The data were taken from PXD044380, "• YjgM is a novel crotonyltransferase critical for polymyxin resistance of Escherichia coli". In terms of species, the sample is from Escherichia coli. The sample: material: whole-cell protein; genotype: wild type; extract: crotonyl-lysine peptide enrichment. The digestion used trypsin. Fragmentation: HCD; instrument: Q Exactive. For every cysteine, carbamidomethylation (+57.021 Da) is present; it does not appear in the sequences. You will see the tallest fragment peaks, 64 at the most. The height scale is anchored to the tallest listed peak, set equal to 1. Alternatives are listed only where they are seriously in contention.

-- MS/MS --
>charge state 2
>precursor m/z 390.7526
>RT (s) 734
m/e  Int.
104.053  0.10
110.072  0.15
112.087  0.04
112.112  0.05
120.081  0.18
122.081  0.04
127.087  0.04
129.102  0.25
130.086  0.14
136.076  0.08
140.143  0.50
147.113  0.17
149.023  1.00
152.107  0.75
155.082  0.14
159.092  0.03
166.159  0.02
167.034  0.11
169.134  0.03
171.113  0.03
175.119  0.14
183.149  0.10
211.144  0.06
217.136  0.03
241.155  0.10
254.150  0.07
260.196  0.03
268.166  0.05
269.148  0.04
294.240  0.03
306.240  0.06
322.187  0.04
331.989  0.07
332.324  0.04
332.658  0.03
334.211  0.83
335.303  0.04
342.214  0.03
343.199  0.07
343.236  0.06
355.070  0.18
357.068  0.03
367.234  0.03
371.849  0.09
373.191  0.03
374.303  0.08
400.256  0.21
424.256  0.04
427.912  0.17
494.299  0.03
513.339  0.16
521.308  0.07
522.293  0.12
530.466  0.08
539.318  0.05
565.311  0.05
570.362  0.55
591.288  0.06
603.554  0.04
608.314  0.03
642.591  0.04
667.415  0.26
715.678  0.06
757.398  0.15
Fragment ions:
- y1 +K, 147.113
- y2 +K(cr), 343.236
- y3 +G, 400.256
- y4 +I, 513.339
- y5 +G, 570.362
- y6 +P, 667.415
- y6(2+), 334.211
- b2 +LP, 211.144
- b3 +G, 268.166
- y1-H2O, 129.102
- y1-NH3, 130.086
- a2, 183.149
- internal-IGK(cr), 367.234
- internal-GIGK(cr), 424.256
- internal-PGIGK(cr), 521.308
Likeliest peptide: LPGIGK(cr)K, very high
Mods: crotonylation on K6
Formula: C37H65N9O9
Calculated monoisotopic mass: 779.4905 Da
Cleavages seen: 6 of 6
Taxon: Escherichia coli
Observed mass: 779.491 Da
Stretches of unproven order: none